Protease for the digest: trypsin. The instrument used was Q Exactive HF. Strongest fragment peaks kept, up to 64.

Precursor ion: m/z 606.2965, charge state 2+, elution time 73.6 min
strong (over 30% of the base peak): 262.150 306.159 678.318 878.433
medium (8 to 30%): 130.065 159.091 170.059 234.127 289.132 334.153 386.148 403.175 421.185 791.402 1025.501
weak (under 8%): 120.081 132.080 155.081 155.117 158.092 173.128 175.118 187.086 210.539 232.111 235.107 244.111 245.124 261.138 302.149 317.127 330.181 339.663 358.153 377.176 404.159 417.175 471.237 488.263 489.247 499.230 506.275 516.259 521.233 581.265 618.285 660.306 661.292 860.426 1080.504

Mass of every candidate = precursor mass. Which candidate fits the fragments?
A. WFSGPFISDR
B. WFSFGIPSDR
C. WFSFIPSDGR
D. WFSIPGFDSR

D = WFSIPGFDSR.

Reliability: very high, 99%
Assignments:
678.318 → y6
878.433 → y8
262.150 → y2
306.159 → a2
159.091 → imm(W)
403.175 → b3-H2O
334.153 → b2
1025.501 → y9
421.185 → b3
791.402 → y7
661.292 → y6-NH3
417.175 → PGFD internal
339.663 → y6++
581.265 → y5
175.118 → y1
120.081 → imm(F)
660.306 → y6-H2O
235.107 → FS internal
302.149 → PGF internal
377.176 → y3
516.259 → b4-H2O
155.081 → PG internal
245.124 → y2-NH3
860.426 → y8-H2O
158.092 → y1-NH3